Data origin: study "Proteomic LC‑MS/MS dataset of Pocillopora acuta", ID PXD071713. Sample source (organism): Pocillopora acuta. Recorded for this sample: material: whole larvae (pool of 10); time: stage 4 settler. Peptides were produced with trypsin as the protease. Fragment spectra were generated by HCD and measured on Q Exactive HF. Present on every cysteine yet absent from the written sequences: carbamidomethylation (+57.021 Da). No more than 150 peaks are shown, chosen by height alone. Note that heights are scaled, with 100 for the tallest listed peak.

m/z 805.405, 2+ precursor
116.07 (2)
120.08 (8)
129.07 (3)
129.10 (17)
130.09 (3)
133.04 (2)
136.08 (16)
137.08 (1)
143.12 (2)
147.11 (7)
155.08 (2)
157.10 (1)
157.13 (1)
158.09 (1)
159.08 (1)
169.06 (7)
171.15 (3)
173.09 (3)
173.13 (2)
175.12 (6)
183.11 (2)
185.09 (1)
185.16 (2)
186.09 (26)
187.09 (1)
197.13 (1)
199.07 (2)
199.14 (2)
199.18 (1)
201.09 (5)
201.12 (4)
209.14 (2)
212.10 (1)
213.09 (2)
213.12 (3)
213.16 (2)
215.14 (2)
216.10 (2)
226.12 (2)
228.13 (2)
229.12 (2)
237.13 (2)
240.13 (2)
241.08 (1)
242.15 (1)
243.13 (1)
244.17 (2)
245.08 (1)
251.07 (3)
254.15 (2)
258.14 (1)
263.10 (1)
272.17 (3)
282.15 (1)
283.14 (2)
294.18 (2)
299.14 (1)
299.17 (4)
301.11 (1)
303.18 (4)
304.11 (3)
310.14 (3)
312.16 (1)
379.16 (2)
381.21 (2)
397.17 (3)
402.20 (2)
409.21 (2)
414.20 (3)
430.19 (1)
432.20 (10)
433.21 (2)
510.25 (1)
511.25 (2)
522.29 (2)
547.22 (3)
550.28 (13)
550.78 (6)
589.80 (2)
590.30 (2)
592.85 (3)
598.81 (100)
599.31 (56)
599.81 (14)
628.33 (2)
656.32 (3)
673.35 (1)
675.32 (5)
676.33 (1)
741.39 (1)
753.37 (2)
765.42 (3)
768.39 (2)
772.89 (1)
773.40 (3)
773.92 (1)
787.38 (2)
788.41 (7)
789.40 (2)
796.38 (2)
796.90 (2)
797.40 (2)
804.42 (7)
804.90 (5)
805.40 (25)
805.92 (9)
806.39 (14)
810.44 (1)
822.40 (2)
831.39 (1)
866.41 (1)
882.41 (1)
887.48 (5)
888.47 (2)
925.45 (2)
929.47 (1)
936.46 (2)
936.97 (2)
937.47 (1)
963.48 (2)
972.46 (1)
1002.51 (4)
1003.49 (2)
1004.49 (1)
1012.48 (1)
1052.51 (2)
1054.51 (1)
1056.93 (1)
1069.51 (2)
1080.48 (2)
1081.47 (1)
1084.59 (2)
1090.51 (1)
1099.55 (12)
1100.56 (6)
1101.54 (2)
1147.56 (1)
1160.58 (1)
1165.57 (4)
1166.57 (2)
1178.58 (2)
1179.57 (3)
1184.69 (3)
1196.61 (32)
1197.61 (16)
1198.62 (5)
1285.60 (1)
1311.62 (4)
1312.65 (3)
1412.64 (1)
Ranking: {"GQLDPPDVLKDCPR": "99%"}
Formula: C68H112N20O23S
Intensity explained: 62%
Measured neutral mass: 1608.795 Da
Stretches of unproven order: G1-Q2
Assignments:
| m/z | ion |
|---|---|
| 133.04 | Imm-C(cam) |
| 158.09 | a2 |
| 169.06 | b2-17 |
| 175.12 | y1 |
| 185.09 | internal DP-28 |
| 185.16 | internal VL-28 |
| 186.09 | b2 |
| 187.09 | b2+i |
| 201.12 | internal LD-28 |
| 213.09 | internal DP |
| 213.16 | internal VL |
| 229.12 | internal LD |
| 242.15 | internal QL |
| 272.17 | y2 |
| 282.15 | b3-17 |
| 299.17 | b3 |
| 310.14 | internal DPP |
| 312.16 | internal PDV |
| 397.17 | b4-17 |
| 414.20 | b4 |
| 432.20 | y3 |
| 433.21 | y3+i |
| 511.25 | b5 |
| 522.29 | internal PPDVL |
| 547.22 | y4 |
| 550.28 | y9^2 |
| 550.78 | y9^2+i |
| 589.80 | b11^2 |
| 590.30 | b11^2+i |
| 598.81 | y10^2 |
| 599.31 | y10^2+i |
| 599.81 | y10^2+2i |
| 656.32 | y11^2 |
| 675.32 | y5 |
| 676.33 | y5+i |
| 788.41 | y6 |
| 805.40 | p^2 |
| 822.40 | b8 |
| 887.48 | y7 |
| 1002.51 | y8 |
| 1099.55 | y9 |
| 1100.56 | y9+i |
| 1160.58 | b11-18 |
| 1179.57 | y10-17 |
| 1196.61 | y10 |
| 1197.61 | y10+i |
| 1198.62 | y10+2i |
| 1311.62 | y11 |